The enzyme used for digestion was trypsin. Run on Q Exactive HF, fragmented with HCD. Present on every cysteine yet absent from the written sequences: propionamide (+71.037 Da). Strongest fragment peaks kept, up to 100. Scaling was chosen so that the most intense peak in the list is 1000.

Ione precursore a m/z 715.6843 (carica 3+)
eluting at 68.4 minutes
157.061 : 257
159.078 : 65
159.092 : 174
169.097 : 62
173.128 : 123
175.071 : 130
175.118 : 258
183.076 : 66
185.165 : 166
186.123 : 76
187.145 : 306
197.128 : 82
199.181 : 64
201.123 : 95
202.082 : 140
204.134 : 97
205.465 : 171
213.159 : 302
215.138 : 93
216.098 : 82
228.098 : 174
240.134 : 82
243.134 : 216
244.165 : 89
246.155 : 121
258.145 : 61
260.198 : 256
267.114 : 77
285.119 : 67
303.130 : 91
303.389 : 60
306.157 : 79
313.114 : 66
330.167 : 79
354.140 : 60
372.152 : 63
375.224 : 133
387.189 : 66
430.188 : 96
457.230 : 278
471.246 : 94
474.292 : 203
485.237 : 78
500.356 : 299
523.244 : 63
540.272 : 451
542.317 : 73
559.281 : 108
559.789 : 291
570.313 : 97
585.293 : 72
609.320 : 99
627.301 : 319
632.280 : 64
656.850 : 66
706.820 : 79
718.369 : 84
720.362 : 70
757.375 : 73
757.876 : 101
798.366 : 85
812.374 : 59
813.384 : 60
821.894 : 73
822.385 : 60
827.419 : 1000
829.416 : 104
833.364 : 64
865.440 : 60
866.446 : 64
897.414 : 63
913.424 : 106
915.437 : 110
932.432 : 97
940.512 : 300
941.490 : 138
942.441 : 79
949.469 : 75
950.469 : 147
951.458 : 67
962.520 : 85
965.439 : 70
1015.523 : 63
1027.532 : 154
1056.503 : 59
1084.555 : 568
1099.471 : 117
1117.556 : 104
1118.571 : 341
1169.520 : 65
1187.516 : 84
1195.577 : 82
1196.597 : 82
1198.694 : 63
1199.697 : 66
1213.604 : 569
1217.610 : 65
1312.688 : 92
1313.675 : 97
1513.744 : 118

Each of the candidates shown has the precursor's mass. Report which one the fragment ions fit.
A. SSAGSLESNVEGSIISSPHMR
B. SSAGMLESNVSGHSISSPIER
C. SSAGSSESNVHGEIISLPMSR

SSAGSLESNVEGSIISSPHMR, option A. Matched b and y ion counts: 19 for A, 5 for B and 5 for C.

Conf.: 0.99
Peaks accounted for: 157.061 = b2-H2O, 159.078 = int. SA, 173.128 = int. SL-CO, 175.071 = b2, 175.118 = y1, 201.123 = int. SL, 202.082 = int. SN, 215.138 = int. LE-CO, 216.098 = int. SAG, 228.098 = b3-H2O, 240.134 = int. GSL-H2O, 243.134 = int. LE, 258.145 = int. GSL, 285.119 = b4-H2O, 303.130 = b4, 306.157 = y2, 330.167 = int. SLE, 372.152 = b5-H2O, 387.189 = int. GSLE, 485.237 = b6-H2O, 523.244 = y4-NH3, 540.272 = y4, 627.301 = y5, 632.280 = b7, 757.375 = y14²⁺, 757.876 = y14²⁺+i, 813.384 = y15-NH3²⁺, 821.894 = y15²⁺, 827.419 = y7, 833.364 = b9, 932.432 = b10, 940.512 = y8, 950.469 = y18²⁺, 1027.532 = y9, 1084.555 = y10, 1187.516 = b13-H2O, 1195.577 = y11-H2O, 1213.604 = y11, 1312.688 = y12, 1513.744 = y14